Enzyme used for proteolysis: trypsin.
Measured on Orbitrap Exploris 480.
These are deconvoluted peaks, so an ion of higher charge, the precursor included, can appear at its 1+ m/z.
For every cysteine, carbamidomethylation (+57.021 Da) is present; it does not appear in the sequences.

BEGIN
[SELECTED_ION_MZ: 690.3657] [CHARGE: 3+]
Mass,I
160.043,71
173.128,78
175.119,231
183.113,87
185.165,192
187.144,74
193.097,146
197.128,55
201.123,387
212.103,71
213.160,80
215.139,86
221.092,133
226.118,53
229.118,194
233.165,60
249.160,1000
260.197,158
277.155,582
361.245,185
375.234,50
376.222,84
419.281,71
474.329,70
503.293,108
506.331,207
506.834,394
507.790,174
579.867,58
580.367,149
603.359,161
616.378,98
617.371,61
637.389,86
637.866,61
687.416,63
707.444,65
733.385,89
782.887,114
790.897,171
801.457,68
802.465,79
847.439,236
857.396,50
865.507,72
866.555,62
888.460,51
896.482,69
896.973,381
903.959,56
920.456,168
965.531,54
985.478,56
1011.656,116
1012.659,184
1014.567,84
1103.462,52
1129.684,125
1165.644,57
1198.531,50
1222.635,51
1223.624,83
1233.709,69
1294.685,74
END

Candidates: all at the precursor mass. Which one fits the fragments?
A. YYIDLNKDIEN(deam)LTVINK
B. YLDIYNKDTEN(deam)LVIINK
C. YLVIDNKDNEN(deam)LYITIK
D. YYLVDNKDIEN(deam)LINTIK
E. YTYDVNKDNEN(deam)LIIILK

Answer: C
For the b and y ions, the match counts are 1 for A, 2 for B, 12 for C, 2 for D and 2 for E.

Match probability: 85%
Could also be: YLVIDN(deam)KDNENLYITIK 5%; YLVIDNKDN(deam)ENLYITIK 5%
Peaks accounted for for the first candidate: y_2 +IK (260.20), y_3 +T (361.25), y_4 +I (474.33), y_5 +Y (637.39), y_7 +N(deam)L (865.51), y_10 +DNE (1223.62), y_12^2 +NK (733.39), y_13^2 +D (790.90), y_14^2 +I (847.44), y_15^2 +V (896.97), b_2 +YL (277.16), b_3 +V (376.22), y_15-17^2 (888.46), a_2 (249.16)